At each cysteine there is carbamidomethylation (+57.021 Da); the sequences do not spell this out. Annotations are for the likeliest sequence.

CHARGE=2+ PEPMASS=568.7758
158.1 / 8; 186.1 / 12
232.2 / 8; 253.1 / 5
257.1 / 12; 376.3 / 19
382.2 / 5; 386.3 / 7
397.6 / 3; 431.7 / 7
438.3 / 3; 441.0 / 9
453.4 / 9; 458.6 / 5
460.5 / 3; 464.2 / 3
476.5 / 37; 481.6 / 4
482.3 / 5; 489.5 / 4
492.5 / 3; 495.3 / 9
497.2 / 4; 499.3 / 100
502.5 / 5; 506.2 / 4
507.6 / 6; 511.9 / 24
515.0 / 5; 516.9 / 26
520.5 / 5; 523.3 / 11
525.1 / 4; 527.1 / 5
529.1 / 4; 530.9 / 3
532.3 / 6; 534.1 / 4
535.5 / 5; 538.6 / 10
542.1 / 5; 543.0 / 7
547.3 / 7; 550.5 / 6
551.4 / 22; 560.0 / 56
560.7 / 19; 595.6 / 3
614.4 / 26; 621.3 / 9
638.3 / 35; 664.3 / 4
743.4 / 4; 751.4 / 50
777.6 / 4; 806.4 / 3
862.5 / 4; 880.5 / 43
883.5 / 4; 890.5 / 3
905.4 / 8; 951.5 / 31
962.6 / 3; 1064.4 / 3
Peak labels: y2 +GR (232.2), y5 +PAV (499.3), y6 +D (614.4), y7 +H (751.4), y7++ (376.3), y8 +E (880.5), y8++ (441.0), y9 +A (951.5), y9++ (476.5), y10++ +A (511.9), b2 +NA (186.1), b3 +A (257.1), b4 +E (386.3), b5 +H (523.3), b6 +D (638.3), b8 +PA (806.4), b9 +V (905.4), b9++ (453.4), b10 +G (962.6), y5-NH3 (482.3), b5-NH3 (506.2), b6-NH3 (621.3), a5 (495.3), precursor-H2O++ (560.0), precursor-NH3++ (560.7)
Putative peptide: NAAEHDPAVGR (prob. 0.99)
Mods: none | Chemical formula: C46H73N17O17 | Mass error: +0.0 ppm | Share of listed intensity explained: 71% | Backbone bonds with an ion: 9 of 10 | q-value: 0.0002 | Measured neutral mass: 1135.537 Da

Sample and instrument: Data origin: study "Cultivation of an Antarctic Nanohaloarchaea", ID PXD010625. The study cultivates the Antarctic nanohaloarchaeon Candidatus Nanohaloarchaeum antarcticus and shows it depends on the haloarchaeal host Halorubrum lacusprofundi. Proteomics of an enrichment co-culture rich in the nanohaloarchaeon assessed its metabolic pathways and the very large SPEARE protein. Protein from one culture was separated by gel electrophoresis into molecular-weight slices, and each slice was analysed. Sample conditions: run type: fraction series; organism: Candidatus Nanohaloarchaeum antarcticus with Halorubrum lacusprofundi (enrichment co-culture); material: cells (whole cell protein extract); extract: SDS-PAGE gel slice, in-gel trypsin digest; fraction: gel slice below 52 kDa. Protease used: trypsin. Which instrument? Orbitrap Fusion Lumos. The fragment scans are low resolution (about ±0.5 m/z).